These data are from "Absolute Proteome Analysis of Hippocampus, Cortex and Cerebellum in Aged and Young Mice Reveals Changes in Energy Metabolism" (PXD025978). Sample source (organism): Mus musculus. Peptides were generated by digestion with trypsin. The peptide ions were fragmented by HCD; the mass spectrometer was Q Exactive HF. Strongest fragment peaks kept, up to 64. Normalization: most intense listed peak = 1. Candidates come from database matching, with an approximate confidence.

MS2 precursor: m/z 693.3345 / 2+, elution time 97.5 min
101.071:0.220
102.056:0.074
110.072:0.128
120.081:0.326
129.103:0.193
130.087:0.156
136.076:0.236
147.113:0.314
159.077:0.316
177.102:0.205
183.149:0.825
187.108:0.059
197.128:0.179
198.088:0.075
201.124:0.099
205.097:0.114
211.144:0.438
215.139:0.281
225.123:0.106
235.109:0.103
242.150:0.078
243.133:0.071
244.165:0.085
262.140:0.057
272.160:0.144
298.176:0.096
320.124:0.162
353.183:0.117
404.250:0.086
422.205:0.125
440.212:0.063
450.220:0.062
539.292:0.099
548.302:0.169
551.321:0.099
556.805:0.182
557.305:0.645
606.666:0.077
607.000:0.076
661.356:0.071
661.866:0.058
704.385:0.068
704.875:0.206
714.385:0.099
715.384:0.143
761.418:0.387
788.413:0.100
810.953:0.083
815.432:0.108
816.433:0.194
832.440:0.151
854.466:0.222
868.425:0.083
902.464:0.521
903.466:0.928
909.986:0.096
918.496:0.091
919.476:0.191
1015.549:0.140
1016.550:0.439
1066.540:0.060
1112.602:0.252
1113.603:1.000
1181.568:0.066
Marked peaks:
immonium F	120.081
y1	147.113
a2	177.102
y1-H2O	129.103
y9	919.476
b3	320.124
y1-NH3	130.087
y8	832.440
b2	205.097
immonium E	102.056
y6	704.385
y11	1181.568
y10	1066.540
Leading candidate: GFDFSGALEDISK
Confidence: 90%
Close rivals: none in contention
Modified residues: none | Elemental formula: C62H92N14O22 | Theoretical neutral mass: 1384.6511 Da | Intensity explained: 16% | Cleavages seen: 6 of 12 | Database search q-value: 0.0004 | Residues whose order the peaks leave open: G1-F2, G6-A7, L8-S12